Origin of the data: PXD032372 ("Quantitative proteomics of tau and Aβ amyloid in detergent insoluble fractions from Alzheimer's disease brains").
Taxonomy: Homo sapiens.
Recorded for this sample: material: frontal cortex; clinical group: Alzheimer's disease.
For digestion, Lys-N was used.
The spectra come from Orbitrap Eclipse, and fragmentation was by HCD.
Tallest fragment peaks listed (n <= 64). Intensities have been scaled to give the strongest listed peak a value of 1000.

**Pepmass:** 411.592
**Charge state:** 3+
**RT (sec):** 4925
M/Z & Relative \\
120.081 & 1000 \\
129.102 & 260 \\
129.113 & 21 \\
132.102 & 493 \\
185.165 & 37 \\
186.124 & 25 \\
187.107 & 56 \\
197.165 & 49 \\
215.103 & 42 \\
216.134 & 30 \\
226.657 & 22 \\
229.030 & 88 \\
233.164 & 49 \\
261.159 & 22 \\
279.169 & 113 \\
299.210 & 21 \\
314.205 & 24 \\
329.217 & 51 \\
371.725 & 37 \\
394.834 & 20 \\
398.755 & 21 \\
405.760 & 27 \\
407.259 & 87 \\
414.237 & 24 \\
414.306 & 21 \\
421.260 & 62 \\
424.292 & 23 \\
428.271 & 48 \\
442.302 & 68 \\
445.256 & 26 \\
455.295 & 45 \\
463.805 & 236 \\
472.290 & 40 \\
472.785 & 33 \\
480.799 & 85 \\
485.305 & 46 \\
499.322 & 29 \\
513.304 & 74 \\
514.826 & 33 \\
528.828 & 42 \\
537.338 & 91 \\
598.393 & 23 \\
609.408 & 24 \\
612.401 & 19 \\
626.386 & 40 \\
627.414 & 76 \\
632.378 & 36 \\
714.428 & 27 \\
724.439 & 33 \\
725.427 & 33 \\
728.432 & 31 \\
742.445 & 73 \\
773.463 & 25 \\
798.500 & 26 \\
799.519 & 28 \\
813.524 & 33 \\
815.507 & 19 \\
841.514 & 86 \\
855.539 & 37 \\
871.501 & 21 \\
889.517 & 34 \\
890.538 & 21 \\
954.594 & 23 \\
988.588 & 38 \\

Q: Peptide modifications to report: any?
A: None.

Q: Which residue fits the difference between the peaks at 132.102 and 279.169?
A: The gap comes to 147.067. The residue that fits is phenylalanine (F), residue mass 147.068.

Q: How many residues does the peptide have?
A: 11 residues in total.

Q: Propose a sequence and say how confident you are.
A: KSLLGKDVLFL
Conf.: near certain

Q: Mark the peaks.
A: 120.081 [imm. F], 132.102 [y1], 186.124 [int GK], 187.107 [int DV-CO], 215.103 [int DV], 216.134 [b2], 261.159 [y2-H2O], 279.169 [y2], 314.205 [int SLL], 329.217 [b3], 371.725 [b7 2+], 414.237 [int LGKD], 414.306 [a4], 421.260 [b8 2+], 424.292 [b4-H2O], 442.302 [b4], 499.322 [b5], 609.408 [b6-H2O], 627.414 [b6], 724.439 [b7-H2O], 742.445 [b7], 841.514 [b8], 954.594 [b9]

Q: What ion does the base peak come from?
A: Peak m/z 120.081 -> imm. F: the immonium ion of phenylalanine.

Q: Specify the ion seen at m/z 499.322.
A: The peak at m/z 499.322 is the ion b5, which here means the first 5 residues (KSLLG), charge 1+.

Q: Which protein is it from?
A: Phosphoglycerate kinase 1 (PGK1, P00558), residues 86 to 96 (other genes whose proteins hold it: 1).

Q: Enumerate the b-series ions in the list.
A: b2, b3, b4, b5, b6, b7, b8 and b9.